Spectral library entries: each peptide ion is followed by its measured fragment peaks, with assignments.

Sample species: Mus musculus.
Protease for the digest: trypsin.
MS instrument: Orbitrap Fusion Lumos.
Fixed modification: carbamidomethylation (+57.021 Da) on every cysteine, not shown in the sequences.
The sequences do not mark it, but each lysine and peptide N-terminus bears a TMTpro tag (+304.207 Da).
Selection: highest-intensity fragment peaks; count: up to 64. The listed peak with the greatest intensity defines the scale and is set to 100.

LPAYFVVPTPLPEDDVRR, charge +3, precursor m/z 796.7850
- 110.07 / 4
- 120.08 / 91 (imm. F)
- 136.08 / 40 (imm. Y)
- 169.10 / 4 (int. PA)
- 171.11 / 8 (int. PT-CO)
- 175.12 / 19 (y1)
- 181.10 / 5 (int. PT-H2O)
- 183.15 / 8
- 199.11 / 6 (int. PT)
- 215.65 / 6 (y3^2+)
- 230.17 / 6
- 273.16 / 5 (y4^2+)
- 274.19 / 6
- 305.22 / 10 (cleaved tag)
- 332.16 / 6 (int. PAY)
- 333.21 / 4
- 375.23 / 5
- 390.31 / 11 (a1)
- 418.23 / 3
- 418.30 / 54 (b1)
- 430.29 / 8 (y3)
- 443.72 / 14 (y7^2+)
- 448.77 / 3
- 451.32 / 6
- 457.16 / 3 (int. PEDD)
- 479.23 / 8 (int. PAYF)
- 528.29 / 5 (y4-NH3)
- 545.32 / 12 (y4)
- 548.79 / 13 (y9^2+)
- 578.30 / 8
- 586.39 / 52 (b3)
- 599.33 / 4
- 647.85 / 8 (y11^2+)
- 712.33 / 5 (int. PEDDVR)
- 721.47 / 8 (a4)
- 730.34 / 3
- 748.46 / 6
- 749.45 / 100 (b4)
- 826.41 / 3
- 868.52 / 3 (a5)
- 869.41 / 9 (y7-NH3)
- 886.44 / 8 (y7)
- 895.52 / 5
- 896.52 / 50 (b5)
- 922.47 / 6
- 986.53 / 5
- 995.60 / 15 (b6)
- 1078.58 / 5 (y9-H2O)
- 1079.56 / 6 (y9-NH3)
- 1094.64 / 4
- 1096.58 / 8 (y9)
- 1102.56 / 5
- 1117.12 / 4
- 1117.61 / 6
- 1120.58 / 14
- 1138.57 / 13
- 1234.65 / 6
- 1235.67 / 4
- 1252.67 / 3
- 1258.68 / 4
- 1259.65 / 7
- 1276.68 / 9 (y11-H2O)
- 1277.66 / 15 (y11-NH3)
- 1294.68 / 13 (y11)
Chance of being right: 0.99

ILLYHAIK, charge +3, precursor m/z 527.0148
- 110.07 / 100 (imm. H)
- 120.08 / 5
- 136.08 / 30 (imm. Y)
- 157.13 / 2
- 166.06 / 1
- 175.12 / 1
- 181.11 / 4 (int. HA-CO)
- 186.13 / 1
- 200.14 / 1
- 209.10 / 8 (int. HA)
- 222.16 / 1
- 229.17 / 1
- 230.17 / 8
- 233.13 / 1
- 273.14 / 2 (int. YH-CO)
- 284.11 / 2
- 296.20 / 2
- 301.13 / 4 (int. YH)
- 305.22 / 7 (cleaved tag)
- 322.19 / 2 (int. HAI)
- 323.23 / 2
- 342.21 / 2
- 348.27 / 1
- 370.72 / 4
- 372.17 / 3 (int. YHA)
- 386.75 / 2 (y4^2+)
- 388.29 / 2
- 390.31 / 8 (a1)
- 405.24 / 3
- 414.24 / 2
- 417.31 / 1
- 418.23 / 1
- 418.30 / 26 (b1)
- 440.29 / 2
- 450.81 / 1
- 451.32 / 24 (y1)
- 458.80 / 2
- 472.80 / 5 (b5^2+)
- 473.31 / 1
- 485.26 / 1 (int. LYHA)
- 494.24 / 1
- 503.39 / 2 (a2)
- 508.32 / 2 (b6^2+)
- 530.39 / 2
- 531.38 / 44 (b2)
- 546.36 / 4
- 564.41 / 22 (y2)
- 616.47 / 5 (a3)
- 635.44 / 22 (y3)
- 641.31 / 1
- 643.47 / 2
- 644.47 / 46 (b3)
- 675.44 / 1
- 772.50 / 6 (y4)
- 779.54 / 5 (a4)
- 806.54 / 1
- 807.53 / 27 (b4)
- 860.50 / 1
- 897.57 / 2
- 898.58 / 3
- 935.57 / 2 (y5)
- 944.56 / 1
- 1015.63 / 1 (b6)
- 1270.81 / 1
Chance of being right: 0.99